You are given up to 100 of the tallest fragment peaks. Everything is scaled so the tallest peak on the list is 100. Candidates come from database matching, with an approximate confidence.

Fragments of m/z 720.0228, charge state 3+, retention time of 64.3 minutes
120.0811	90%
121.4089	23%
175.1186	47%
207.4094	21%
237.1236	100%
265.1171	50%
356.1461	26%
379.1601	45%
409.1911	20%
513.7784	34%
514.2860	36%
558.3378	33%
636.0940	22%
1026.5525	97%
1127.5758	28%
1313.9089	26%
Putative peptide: TYNISAM(ox)SFTPEELAQALR (confidence 90%)
PTMs: oxidation on M7
Formula: C94H148N24O32S
Calculated monoisotopic mass: 2157.0412 Da
Error: +2.5 ppm
Intensity explained: 75%
Bond coverage: 5 of 18
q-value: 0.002
Precursor neutral mass: 2157.047 Da
Assignments: 120.0811 immonium F; 175.1186 y1; 237.1236 a2; 265.1171 b2; 356.1461 PEE internal; 379.1601 b3; 513.7784 y9²⁺; 558.3378 y5; 1026.5525 y9

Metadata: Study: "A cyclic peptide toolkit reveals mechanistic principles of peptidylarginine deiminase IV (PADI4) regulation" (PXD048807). Origin (species): Mus musculus. Experimental condition: strain: E14 mouse embryonic stem cells; material: cell lysate; genotype: stable expression of human PADI4; extract: cyclic peptide pull-down. The peptides result from digestion with trypsin. Spectra were acquired by HCD fragmentation; the instrument was Q Exactive.